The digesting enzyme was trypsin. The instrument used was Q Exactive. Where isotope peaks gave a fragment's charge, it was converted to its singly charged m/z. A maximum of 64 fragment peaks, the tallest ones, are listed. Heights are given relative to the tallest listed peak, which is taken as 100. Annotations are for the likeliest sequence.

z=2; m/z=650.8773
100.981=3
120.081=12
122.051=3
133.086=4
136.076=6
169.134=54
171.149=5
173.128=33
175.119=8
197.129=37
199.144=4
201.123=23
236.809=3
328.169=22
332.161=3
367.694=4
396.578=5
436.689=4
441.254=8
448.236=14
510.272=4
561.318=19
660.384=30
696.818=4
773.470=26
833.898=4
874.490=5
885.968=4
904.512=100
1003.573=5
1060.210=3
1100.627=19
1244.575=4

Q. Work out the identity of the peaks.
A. 175.119 [y1]; 448.236 [y3]; 561.318 [y4]; 660.384 [y5]; 773.470 [y6]; 904.512 [y7]; 1003.573 [y8]; 1100.627 [y9]; 201.123 [b2]; 510.272 [b5-H2O]; 173.128 [a2]; 169.134 [internal PV-CO]; 197.129 [internal PV]; 328.169 [internal PVM]; 441.254 [internal LPVM]

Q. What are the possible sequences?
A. SLPVMLVLLC(cam)R
Probability correct: 99%